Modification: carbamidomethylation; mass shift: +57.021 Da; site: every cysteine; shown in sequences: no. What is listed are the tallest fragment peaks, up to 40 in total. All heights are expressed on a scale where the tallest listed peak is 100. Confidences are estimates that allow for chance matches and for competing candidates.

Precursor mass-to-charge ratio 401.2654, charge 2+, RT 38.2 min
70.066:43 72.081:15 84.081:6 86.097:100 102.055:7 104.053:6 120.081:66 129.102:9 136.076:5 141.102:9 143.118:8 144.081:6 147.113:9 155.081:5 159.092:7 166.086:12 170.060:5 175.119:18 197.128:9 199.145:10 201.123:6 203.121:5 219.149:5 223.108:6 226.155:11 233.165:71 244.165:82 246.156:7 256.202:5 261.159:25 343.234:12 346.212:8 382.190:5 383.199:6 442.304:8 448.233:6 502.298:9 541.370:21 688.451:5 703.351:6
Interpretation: LFVVVPK [high]
Calculated monoisotopic mass: 800.5160 Da | Error: +0.3 ppm | Explained intensity: 76% | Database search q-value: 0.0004 | Protein: RRM domain-containing protein (PSYICH_LOCUS6091, A0A9P0CS20) | Stretches of unproven order: L1-F2
Marked peaks:
| m/z | ion |
|---|---|
| 70.066 | imm(P) |
| 72.081 | imm(V) |
| 84.081 | imm(K-NH3) |
| 86.097 | imm(L/I) |
| 120.081 | imm(F) |
| 129.102 | y1-H2O+ |
| 147.113 | y1+ |
| 197.128 | internal VP |
| 199.145 | internal VV |
| 226.155 | y2-H2O+ |
| 233.165 | a2+ |
| 244.165 | y2+ |
| 261.159 | b2+ |
| 343.234 | y3+ |
| 346.212 | internal FVV |
| 442.304 | y4+ |
| 541.370 | y5+ |

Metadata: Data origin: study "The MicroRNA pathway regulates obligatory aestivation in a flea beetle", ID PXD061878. Sample species: Psylliodes chrysocephalus. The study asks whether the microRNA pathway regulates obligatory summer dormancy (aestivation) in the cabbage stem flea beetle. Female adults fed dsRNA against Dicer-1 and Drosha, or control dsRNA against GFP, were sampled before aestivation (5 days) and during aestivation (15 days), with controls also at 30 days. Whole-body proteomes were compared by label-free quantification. Conditions of this sample: material: whole body, adult females (pool of 4). The protein sample was treated with trypsin for digestion. Instrument used: Q Exactive. Fragmentation used: HCD.